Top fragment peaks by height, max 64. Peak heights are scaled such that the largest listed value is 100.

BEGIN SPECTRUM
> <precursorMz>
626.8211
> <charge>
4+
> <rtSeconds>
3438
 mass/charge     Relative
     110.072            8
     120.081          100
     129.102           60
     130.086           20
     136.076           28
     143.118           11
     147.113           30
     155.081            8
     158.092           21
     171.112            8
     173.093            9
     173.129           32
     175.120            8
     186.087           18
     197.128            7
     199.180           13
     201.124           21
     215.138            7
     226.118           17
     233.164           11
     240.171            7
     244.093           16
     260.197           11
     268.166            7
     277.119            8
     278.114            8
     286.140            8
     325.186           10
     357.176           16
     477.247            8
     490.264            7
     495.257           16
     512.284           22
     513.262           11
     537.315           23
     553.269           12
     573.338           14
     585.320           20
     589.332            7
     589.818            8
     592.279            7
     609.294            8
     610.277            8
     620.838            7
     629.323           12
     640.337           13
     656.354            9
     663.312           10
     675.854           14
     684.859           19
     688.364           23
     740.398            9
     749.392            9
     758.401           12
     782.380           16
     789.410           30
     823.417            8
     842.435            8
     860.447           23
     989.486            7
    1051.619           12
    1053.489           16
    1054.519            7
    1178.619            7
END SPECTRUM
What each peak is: 120.081 = imm F, 129.102 = y1-H2O, 130.086 = y1-NH3, 143.118 = internal-GL-CO, 147.113 = y1, 155.081 = internal-GP, 158.092 = a2, 171.112 = internal-GL, 173.093 = internal-TA, 173.129 = internal-TV-CO, 186.087 = b2, 197.128 = internal-LT-H2O, 201.124 = internal-TV, 215.138 = internal-LT, 260.197 = y2, 277.119 = internal-FE, 286.140 = internal-DGL, 573.338 = y5, 589.818 = b12-H2O 2+, 629.323 = b6, 640.337 = b13-H2O 2+, 675.854 = b14-H2O 2+, 684.859 = b14 2+, 688.364 = y6, 740.398 = b7-NH3, 749.392 = b15-H2O 2+, 758.401 = b15 2+, 789.410 = y7, 842.435 = y8-H2O, 860.447 = y8, 989.486 = y9, 1178.619 = b12-H2O
Candidate: (cam)-GADKTVKGPDGLTAFEATDNQAIK
Reliability: unlikely

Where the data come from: The sample originates from Homo sapiens. Recorded for this sample: strain: LN308 glioblastoma cell line; material: conditioned medium (secretome); medium: serum-free DMEM; extract: ethanol-precipitated proteins, tryptic digest. Cleavage enzyme: trypsin. Setup: Q Exactive, HCD.